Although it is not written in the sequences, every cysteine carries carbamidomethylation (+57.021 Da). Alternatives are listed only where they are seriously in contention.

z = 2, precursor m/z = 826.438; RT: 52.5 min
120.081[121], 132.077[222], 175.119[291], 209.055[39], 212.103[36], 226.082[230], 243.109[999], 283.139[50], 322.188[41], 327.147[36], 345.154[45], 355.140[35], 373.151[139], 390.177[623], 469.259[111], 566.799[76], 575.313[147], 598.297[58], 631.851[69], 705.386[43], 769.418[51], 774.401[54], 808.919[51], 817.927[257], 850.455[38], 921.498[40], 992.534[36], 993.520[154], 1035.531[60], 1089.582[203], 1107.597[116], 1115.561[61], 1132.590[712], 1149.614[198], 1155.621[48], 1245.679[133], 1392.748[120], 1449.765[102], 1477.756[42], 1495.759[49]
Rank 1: NQFLPNALREFFR (99%)
Mods: none
Matched intensity: 81%
Observed mass: 1650.861 Da
Stretches of unproven order: P5-R9
Fragment annotation:
mz,ion
175.119,y1
322.188,y2
469.259,y3
598.297,y4
1149.614,y9
575.313,y9++
631.851,y10++
705.386,y11++
769.418,y12++
243.109,b2
390.177,b3
1477.756,b12
850.455,y6-NH3
921.498,y7-NH3
1035.531,y8-NH3
1132.590,y9-NH3
566.799,y9-NH3++
1245.679,y10-NH3
1392.748,y11-NH3
226.082,b2-NH3
373.151,b3-NH3
1449.765,a12
817.927,p-NH3++
212.103,int PN
283.139,int PNA
120.081,imm(F)

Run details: Experimental condition: run type: standard. Ion dissociation was performed by HCD. The peptides are synthetic standards.